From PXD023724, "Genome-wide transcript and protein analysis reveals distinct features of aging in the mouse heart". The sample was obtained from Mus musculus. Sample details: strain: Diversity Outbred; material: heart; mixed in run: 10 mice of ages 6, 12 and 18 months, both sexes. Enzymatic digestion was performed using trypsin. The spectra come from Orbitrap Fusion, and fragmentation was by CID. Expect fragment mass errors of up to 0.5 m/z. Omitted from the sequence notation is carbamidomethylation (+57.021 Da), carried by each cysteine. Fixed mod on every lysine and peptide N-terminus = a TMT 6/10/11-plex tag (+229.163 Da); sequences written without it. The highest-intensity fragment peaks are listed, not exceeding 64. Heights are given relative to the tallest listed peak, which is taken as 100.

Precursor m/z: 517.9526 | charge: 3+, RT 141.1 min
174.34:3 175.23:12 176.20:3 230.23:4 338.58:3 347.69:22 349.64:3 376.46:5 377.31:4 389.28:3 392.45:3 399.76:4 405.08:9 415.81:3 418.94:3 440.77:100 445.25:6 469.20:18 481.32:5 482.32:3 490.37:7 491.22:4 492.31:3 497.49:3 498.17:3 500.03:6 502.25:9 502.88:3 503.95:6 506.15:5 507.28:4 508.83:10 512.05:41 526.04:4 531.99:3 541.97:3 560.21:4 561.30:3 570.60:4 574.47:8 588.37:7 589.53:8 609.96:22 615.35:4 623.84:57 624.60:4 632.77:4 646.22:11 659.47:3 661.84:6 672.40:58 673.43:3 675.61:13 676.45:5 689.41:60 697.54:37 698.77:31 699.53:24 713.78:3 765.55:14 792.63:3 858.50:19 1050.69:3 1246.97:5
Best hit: FLVGPDGIPVMR with a sodium ion in place of a proton (+21.982 Da) (unlocalised)
Est. probability: 90%
Lower-ranked matches: none found
Ions assigned: 175.23 y1; 405.08 y3 or y7 2+; 440.77 b6 2+; 469.20 b7 2+; 490.37 b2; 502.25 y4; 512.05 prec-H2O 3+; 526.04 b8 2+; 531.99 y10 2+; 574.47 b9 2+; 588.37 y11 2+; 589.53 b3; 615.35 y5; 623.84 b10 2+; 646.22 b4; 672.40 y6; 673.43 y6 isotope; 689.41 b11 2+; 1050.69 b8